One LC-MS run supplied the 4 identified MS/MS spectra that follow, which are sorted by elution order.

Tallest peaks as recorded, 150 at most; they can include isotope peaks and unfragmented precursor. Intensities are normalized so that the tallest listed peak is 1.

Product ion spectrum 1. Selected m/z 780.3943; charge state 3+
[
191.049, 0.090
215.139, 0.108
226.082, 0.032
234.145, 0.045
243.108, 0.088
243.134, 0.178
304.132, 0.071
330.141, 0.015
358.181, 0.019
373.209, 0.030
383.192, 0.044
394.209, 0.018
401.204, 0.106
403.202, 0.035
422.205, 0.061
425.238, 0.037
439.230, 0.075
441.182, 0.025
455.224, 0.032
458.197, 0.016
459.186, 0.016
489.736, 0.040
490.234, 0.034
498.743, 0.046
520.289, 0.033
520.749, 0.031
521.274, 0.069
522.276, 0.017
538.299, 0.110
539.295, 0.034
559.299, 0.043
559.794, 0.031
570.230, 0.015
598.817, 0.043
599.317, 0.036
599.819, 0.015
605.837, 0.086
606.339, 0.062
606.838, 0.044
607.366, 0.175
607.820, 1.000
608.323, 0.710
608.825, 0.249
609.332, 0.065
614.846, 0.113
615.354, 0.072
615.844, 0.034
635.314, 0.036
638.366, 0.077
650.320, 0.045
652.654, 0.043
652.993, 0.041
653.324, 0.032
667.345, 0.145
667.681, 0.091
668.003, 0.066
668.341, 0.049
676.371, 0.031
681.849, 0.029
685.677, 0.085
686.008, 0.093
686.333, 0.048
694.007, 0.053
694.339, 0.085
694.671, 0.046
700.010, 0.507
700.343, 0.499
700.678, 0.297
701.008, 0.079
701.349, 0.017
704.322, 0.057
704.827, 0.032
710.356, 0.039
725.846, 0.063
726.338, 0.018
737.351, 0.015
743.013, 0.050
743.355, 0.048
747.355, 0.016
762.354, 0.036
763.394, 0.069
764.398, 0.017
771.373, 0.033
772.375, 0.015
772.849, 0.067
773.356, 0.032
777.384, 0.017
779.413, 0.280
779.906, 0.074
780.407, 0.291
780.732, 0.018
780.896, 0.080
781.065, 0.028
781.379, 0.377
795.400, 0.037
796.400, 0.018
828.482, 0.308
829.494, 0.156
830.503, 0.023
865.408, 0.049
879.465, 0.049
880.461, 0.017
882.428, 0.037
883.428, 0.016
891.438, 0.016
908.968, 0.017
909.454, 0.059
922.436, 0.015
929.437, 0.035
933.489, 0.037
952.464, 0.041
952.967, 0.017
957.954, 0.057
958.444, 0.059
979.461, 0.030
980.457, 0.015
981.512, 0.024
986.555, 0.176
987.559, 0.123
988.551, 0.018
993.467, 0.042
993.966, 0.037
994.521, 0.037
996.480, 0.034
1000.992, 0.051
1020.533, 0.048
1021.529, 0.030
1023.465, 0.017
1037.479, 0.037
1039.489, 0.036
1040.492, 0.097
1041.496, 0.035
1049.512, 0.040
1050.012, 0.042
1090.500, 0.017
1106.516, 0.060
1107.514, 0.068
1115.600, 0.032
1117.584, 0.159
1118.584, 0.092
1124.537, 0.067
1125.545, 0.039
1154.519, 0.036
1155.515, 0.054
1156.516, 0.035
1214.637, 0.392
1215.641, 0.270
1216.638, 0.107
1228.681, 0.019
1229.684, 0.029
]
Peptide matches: {"QNPVVEQNSQPPSGLSSNQLSK via the M+1 peak": "90%"}
Bonds covered: 14 of 21
Protein's organism: Homo sapiens
Neutral mass: 2338.161 Da (M+1 peak)
Stretches of unproven order: Q1-N2, P3-V4, G14-L15, S17-L20, S21-K22
Assignments: 607.820 = y12²⁺; 608.323 = y12²⁺ M+1; 1214.637 = y12; 1215.641 = y12 M+1; 608.825 = y12²⁺ M+2; 1117.584 = y11; 667.345 = b6; 538.299 = b5; 1216.638 = y12 M+2; 1118.584 = y11 M+1; 243.108 = b2; 439.230 = b4; 763.394 = y7; 521.274 = b5-NH3; 1107.514 = b10-NH3; 1124.537 = b10; 609.332 = y12²⁺ M+3; 422.205 = b4-NH3; 1106.516 = b10-H2O; 909.454 = b8; 1020.533 = y10; 650.320 = b6-NH3; 234.145 = y2; 559.299 = y11²⁺; 598.817 = y12-H2O²⁺; 1125.545 = b10 M+1; 425.238 = int(PVVE); 795.400 = b7; 933.489 = y9; 599.317 = y12-H2O²⁺ M+1; 996.480 = b9; 520.289 = b5-H2O; 226.082 = b2-NH3; 676.371 = y6; 979.461 = b9-NH3; 1021.529 = y10 M+1; 796.400 = b7 M+1; 522.276 = b5-NH3 M+1; 764.398 = y7 M+1; 777.384 = b7-H2O; 458.197 = int(QNSQ); 891.438 = b8-H2O; 459.186 = int(EQNS); 330.141 = int(QNS); 599.819 = y12-H2O²⁺ M+2; 980.457 = b9-NH3 M+1

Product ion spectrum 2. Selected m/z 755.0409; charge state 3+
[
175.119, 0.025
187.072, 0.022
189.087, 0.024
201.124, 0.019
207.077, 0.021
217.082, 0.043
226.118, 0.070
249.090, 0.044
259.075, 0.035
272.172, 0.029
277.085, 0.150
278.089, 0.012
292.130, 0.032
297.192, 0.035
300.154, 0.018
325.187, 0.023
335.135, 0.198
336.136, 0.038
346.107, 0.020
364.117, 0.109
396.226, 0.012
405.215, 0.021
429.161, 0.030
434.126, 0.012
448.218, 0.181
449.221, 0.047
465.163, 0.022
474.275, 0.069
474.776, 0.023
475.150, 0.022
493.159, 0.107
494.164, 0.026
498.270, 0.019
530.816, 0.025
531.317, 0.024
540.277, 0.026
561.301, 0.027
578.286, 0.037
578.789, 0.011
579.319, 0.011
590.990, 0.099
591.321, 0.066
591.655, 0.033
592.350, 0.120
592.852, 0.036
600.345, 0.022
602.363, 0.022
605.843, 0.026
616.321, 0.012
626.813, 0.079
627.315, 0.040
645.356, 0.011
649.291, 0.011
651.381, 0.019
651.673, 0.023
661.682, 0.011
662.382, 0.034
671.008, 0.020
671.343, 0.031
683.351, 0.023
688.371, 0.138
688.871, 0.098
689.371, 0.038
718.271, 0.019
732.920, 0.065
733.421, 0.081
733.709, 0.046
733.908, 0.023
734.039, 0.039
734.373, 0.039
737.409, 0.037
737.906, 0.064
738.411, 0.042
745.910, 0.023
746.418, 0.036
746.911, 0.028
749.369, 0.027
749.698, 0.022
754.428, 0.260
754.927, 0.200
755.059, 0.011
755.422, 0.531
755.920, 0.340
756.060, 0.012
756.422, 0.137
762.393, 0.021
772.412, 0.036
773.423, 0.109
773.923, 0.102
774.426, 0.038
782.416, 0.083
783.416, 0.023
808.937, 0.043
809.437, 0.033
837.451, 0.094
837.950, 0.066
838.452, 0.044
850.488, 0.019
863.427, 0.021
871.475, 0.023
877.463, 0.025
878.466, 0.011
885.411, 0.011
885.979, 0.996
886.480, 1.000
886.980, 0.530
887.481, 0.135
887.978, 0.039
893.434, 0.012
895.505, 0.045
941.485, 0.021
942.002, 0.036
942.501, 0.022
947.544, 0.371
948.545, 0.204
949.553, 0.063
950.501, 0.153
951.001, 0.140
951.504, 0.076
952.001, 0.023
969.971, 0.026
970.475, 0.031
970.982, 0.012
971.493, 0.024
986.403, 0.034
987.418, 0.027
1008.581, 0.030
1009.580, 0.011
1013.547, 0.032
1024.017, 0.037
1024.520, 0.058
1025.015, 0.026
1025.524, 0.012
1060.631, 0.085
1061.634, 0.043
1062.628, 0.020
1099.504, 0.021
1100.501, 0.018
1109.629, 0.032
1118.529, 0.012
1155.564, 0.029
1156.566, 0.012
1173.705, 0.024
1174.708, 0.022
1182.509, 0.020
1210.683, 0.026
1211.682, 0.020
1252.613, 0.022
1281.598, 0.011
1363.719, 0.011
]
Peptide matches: {"SEM[Oxidation]EPGAAVPALRLESAFSER": "99%"}
Bonds covered: 10 of 20
Protein's organism: Homo sapiens
Neutral mass: 2262.101 Da
Stretches of unproven order: S1-E2, P10-A17, F18-E20
Assignments: 886.480 = y17²⁺ M+1; 885.979 = y17²⁺; 886.980 = y17²⁺ M+2; 950.501 = y18²⁺; 951.001 = y18²⁺ M+1; 688.371 = y12²⁺; 887.481 = y17²⁺ M+3; 773.423 = y14²⁺; 364.117 = b3; 493.159 = b4; 773.923 = y14²⁺ M+1; 688.871 = y12²⁺ M+1; 837.451 = y16²⁺; 951.504 = y18²⁺ M+2; 226.118 = int(PGA); 837.950 = y16²⁺ M+1; 737.906 = y13²⁺; 1024.520 = y19²⁺ M+1; 733.709 = parent-CH4SO³⁺; 838.452 = y16²⁺ M+2; 808.937 = y15²⁺; 217.082 = b2; 738.411 = y13²⁺ M+1; 734.373 = parent-CH4SO³⁺ M+2; 734.039 = parent-CH4SO³⁺ M+1; 689.371 = y12²⁺ M+2; 774.426 = y14²⁺ M+2; 1024.017 = y19²⁺; 809.437 = y15²⁺ M+1; 429.161 = b4-CH4SO; 749.369 = parent-NH3³⁺; 494.164 = b4 M+1; 1025.015 = y19²⁺ M+2; 175.119 = y1; 877.463 = y17-NH3²⁺; 189.087 = a2; 952.001 = y18²⁺ M+3; 475.150 = b4-H2O; 749.698 = parent-NH3³⁺ M+1; 465.163 = a4; 863.427 = b17²⁺; 346.107 = b3-H2O; 718.271 = b7; 396.226 = int(PGAAV); 1025.524 = y19²⁺ M+3

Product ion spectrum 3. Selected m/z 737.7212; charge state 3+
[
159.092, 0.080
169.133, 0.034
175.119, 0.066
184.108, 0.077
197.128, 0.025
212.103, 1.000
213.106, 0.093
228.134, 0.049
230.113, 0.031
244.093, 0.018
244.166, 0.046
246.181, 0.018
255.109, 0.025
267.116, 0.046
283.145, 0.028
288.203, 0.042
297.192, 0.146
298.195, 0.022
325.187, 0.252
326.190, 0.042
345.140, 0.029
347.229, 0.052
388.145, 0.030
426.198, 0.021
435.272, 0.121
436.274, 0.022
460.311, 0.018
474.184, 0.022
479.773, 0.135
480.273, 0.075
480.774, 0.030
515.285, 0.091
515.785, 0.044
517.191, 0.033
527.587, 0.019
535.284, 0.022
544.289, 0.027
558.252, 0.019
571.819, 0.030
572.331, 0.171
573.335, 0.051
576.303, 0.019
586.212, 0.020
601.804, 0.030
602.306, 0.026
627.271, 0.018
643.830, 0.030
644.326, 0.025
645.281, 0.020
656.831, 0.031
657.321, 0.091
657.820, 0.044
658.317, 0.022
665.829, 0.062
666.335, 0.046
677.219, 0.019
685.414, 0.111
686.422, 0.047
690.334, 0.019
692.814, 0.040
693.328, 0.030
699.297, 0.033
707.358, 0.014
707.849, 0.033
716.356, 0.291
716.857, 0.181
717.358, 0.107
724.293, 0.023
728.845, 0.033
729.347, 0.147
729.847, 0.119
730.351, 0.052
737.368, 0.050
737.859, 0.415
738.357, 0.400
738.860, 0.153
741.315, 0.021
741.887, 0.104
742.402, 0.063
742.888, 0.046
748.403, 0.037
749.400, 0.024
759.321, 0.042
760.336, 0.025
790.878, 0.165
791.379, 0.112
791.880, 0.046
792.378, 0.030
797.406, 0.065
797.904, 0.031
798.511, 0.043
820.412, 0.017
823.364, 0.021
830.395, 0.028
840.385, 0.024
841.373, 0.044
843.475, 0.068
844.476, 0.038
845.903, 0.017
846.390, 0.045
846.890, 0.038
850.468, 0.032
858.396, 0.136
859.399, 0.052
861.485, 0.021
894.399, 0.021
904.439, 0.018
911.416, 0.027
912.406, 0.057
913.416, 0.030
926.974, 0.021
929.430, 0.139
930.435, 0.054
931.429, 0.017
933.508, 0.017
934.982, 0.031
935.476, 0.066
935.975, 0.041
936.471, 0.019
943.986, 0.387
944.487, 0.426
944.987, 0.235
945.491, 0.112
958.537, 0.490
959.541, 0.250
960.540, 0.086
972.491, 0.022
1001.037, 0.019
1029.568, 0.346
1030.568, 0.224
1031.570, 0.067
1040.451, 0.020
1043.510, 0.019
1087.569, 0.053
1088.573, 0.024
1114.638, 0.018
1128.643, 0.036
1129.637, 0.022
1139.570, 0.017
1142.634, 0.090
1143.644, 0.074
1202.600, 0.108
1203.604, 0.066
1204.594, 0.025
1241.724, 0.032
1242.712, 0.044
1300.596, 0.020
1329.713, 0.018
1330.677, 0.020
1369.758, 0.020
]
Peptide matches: {"[Carbamyl]-PALPGTSTNSNVAPLC[Carbamidomethyl]QITVK": "99%"}
Bonds covered: 11 of 20
Protein's organism: Homo sapiens
Neutral mass: 2210.142 Da
Stretches of unproven order: P1-A2, P4-N9, S10-N11, C16-Q17, V20-K21
Assignments: 212.103 = b2; 958.537 = y8; 944.487 = y18²⁺ M+1; 943.986 = y18²⁺; 1029.568 = y9; 325.187 = b3; 959.541 = y8 M+1; 944.987 = y18²⁺ M+2; 1030.568 = y9 M+1; 297.192 = a3; 479.773 = y8²⁺; 945.491 = y18²⁺ M+3; 213.106 = b2 M+1; 515.285 = y9²⁺; 960.540 = y8 M+2; 184.108 = a2; 480.273 = y8²⁺ M+1; 843.475 = y7-H2O; 1031.570 = y9 M+2; 935.476 = y18-NH3²⁺; 347.229 = y3; 515.785 = y9²⁺ M+1; 326.190 = b3 M+1; 935.975 = y18-NH3²⁺ M+1; 844.476 = y7-H2O M+1; 748.403 = y6; 1128.643 = y10; 934.982 = y18-H2O²⁺; 480.774 = y8²⁺ M+2; 749.400 = y6 M+1; 1129.637 = y10 M+1; 298.195 = a3 M+1; 861.485 = y7; 936.471 = y18-NH3²⁺ M+2; 558.252 = int(PGTSTN); 246.181 = y2; 460.311 = y4; 1329.713 = y12

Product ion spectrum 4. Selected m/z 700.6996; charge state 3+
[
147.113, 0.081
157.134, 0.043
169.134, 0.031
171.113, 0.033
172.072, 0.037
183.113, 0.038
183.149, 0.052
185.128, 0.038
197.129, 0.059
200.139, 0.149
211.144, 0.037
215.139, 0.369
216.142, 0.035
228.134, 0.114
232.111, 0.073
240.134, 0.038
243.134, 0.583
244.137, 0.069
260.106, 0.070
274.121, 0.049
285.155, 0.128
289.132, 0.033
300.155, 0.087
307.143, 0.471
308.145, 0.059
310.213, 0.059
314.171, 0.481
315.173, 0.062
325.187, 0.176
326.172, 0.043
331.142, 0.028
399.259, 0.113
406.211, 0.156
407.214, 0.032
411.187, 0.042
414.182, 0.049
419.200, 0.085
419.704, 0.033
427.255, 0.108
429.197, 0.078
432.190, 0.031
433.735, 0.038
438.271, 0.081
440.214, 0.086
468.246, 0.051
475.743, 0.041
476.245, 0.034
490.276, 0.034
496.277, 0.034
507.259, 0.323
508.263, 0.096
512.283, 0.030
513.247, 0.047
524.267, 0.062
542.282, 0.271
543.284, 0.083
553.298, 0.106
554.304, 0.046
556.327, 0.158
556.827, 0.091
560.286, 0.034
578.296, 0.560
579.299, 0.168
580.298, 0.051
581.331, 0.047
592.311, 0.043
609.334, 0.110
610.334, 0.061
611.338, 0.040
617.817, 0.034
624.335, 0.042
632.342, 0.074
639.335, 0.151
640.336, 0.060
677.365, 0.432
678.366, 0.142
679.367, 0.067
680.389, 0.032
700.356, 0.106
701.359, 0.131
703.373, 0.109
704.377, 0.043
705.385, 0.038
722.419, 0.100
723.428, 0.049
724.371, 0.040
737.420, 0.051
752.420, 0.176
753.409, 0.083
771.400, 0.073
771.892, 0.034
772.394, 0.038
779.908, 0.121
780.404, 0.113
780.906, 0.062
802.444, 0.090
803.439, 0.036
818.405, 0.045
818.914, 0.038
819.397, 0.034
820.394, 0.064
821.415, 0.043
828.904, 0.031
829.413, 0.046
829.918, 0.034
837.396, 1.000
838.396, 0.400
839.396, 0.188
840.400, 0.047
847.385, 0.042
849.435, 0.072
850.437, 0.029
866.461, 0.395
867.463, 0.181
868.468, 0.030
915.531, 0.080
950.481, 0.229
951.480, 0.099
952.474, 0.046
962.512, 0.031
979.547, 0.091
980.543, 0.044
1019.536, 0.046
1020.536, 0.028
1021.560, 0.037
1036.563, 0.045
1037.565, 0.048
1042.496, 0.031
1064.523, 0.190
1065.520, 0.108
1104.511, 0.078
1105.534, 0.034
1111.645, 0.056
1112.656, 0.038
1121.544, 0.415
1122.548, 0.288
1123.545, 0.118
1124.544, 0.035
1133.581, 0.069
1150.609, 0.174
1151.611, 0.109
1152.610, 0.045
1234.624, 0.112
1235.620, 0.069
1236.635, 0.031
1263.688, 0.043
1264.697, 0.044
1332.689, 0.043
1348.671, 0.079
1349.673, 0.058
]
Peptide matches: {"LEAIDPLNLGNIC[Carbamidomethyl]VATVC[Carbamidomethyl]K": "99%"}
Bonds covered: 17 of 18
Protein's organism: Homo sapiens
Neutral mass: 2099.077 Da
Stretches of unproven order: L1-E2
Assignments: 837.396 = y7; 243.134 = b2; 578.296 = y5; 314.171 = b3; 307.143 = y2; 677.365 = y6; 1121.544 = y10; 838.396 = y7 M+1; 866.461 = b8; 215.139 = a2; 507.259 = y4; 1122.548 = y10 M+1; 542.282 = b5; 950.481 = y8; 1064.523 = y9; 839.396 = y7 M+2; 867.463 = b8 M+1; 325.187 = int(PLN); 752.420 = b7; 1150.609 = b11; 579.299 = y5 M+1; 406.211 = y3; 639.335 = b6; 200.139 = int(LN-CO); 678.366 = y6 M+1; 285.155 = int(NLG); 779.908 = y14²⁺; 1123.545 = y10 M+2; 228.134 = int(LN); 399.259 = a4; 780.404 = y14²⁺ M+1; 1234.624 = y11; 609.334 = int(PLNLGN); 1151.611 = b11 M+1; 427.255 = b4; 1065.520 = y9 M+1; 951.480 = y8 M+1; 508.263 = y4 M+1; 979.547 = b9; 300.155 = int(AID); 440.214 = int(DPLN); 419.200 = y7²⁺; 543.284 = b5 M+1; 147.113 = y1; 438.271 = int(PLNL); 1348.671 = y12; 1104.511 = y10-NH3; 429.197 = int(EAID); 232.111 = int(C[Carbamidomethyl]V-CO); 771.400 = y14-NH3²⁺; 849.435 = b8-NH3; 260.106 = int(C[Carbamidomethyl]V); 244.137 = b2 M+1; 1133.581 = b11-NH3; 1235.620 = y11 M+1; 679.367 = y6 M+2; 524.267 = b5-H2O; 315.173 = b3 M+1; 780.906 = y14²⁺ M+2; 610.334 = int(PLNLGN) M+1; 640.336 = b6 M+1; 308.145 = y2 M+1; 1349.673 = y12 M+1; 183.149 = int(PL-CO); 580.298 = y5 M+2; 274.121 = int(IC[Carbamidomethyl]); 1037.565 = b10 M+1; 840.400 = y7 M+3; 1019.536 = b10-NH3; 829.413 = y15-NH3²⁺ M+1; 952.474 = y8 M+2; 1152.610 = b11 M+2; 1036.563 = b10; 980.543 = b9 M+1; 1264.697 = b12 M+1; 157.134 = int(AI-CO); 326.172 = int(IDP); 1263.688 = b12; 475.743 = y8²⁺; 611.338 = a6; 185.128 = int(AI); 172.072 = int(GN); 211.144 = int(PL); 1124.544 = y10 M+3; 216.142 = a2 M+1; 476.245 = y8²⁺ M+1; 829.918 = y15-NH3²⁺ M+2; 617.817 = y11²⁺; 560.286 = y5-H2O; 171.113 = int(LG); 289.132 = y2-H2O; 419.704 = y7²⁺ M+1; 407.214 = y3 M+1; 828.904 = y15-NH3²⁺; 432.190 = int(C[Carbamidomethyl]VAT); 962.512 = b9-NH3; 868.468 = b8 M+2; 850.437 = b8-NH3 M+1; 331.142 = int(C[Carbamidomethyl]VA); 1020.536 = b10-NH3 M+1

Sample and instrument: Sample from Homo sapiens. Sample conditions: strain: U2OS; treatment: hydroxyurea; time: 2 h; extract: His10-SUMO-2 conjugate purification (denaturing). Digestion enzyme: trypsin. Ions fragmented via HCD.